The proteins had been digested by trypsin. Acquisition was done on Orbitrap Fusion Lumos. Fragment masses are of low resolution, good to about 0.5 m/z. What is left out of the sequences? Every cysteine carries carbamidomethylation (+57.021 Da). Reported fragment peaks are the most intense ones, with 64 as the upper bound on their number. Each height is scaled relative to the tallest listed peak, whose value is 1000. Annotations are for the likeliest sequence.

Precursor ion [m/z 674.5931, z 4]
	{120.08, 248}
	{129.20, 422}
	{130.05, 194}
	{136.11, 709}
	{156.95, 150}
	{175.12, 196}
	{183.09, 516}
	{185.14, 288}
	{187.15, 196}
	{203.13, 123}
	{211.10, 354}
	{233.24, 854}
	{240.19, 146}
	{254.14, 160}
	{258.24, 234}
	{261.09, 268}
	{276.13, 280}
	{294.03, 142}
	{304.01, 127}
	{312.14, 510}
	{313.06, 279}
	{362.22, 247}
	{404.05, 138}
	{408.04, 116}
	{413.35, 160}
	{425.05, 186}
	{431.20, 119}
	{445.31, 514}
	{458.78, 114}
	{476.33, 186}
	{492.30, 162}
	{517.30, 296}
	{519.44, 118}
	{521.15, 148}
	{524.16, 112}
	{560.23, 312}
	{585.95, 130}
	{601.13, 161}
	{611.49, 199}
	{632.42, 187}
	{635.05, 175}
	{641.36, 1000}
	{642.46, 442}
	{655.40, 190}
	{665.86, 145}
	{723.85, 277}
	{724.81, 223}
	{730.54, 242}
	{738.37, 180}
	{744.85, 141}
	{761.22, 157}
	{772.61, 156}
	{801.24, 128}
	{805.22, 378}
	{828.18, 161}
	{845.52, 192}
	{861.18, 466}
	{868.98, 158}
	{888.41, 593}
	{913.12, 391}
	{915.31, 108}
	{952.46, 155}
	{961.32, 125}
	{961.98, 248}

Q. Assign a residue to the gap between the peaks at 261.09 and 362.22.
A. The match is threonine (T): gap 101.13, residue mass 101.05.

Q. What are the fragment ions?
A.
m/z 276.13: y2
m/z 517.30: y4
m/z 632.42: y5
m/z 723.85: y12 2+
m/z 805.22: y13 2+
m/z 913.12: y15 2+
m/z 641.36: y16 3+
m/z 261.09: b2
m/z 362.22: b3
m/z 560.23: b5
m/z 233.24: a2
m/z 120.08: imm. F
m/z 136.11: imm. Y

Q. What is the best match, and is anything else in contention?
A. IFTTPLTPSQYYSGSKYEDLKEK (99%)

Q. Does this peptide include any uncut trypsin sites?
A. Cleavage did not occur after K16 and K21; the total is 2.